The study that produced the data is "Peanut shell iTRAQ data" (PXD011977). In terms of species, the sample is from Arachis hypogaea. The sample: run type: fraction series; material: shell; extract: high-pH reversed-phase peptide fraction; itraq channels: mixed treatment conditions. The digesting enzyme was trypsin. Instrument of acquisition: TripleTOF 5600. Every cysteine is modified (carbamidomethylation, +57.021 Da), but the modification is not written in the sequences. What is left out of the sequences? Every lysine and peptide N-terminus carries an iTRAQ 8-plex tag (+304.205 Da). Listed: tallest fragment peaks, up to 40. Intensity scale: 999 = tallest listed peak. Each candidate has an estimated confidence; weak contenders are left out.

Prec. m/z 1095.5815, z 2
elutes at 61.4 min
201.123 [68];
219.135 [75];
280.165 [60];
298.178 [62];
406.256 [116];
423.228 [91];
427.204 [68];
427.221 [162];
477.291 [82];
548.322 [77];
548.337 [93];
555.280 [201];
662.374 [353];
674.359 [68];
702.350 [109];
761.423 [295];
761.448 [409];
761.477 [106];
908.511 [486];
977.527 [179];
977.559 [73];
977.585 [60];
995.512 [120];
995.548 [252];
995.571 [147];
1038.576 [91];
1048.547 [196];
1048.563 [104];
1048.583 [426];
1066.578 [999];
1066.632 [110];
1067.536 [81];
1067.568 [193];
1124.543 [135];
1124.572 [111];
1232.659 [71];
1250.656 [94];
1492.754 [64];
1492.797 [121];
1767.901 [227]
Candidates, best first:
- TAANVFSAPSLEQFFGSI	0.99
PTMs: only the fixed ones | Theoretical neutral mass: 2189.1311 Da | Precursor mass error: +7.9 ppm | Share of listed intensity explained: 66% | Bond coverage: 12 of 17 | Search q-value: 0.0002 | Precursor neutral mass: 2189.148 Da | Order taken from the database: P9-S10, L11-E12, Q13-F14, F15-G16, S17-I18
Fragment matches:
ion	m/z
b8	1066.58
b6	908.51
b5	761.45
b4	662.37
b7	995.55
b14	1767.90
int(PSLEQ)	555.28
b7-H2O	977.53
int(PSLE)	427.22
b12	1492.80
b1	406.26
y10	1124.57
int(PSLEQF)	702.35
b8-H2O	1048.56
b10	1250.66
b3	548.34
y4	423.23
b2	477.29
y2	219.14
b10-H2O	1232.66
y2-H2O	201.12
int(PSL)	298.18
int(PSL-H2O)	280.17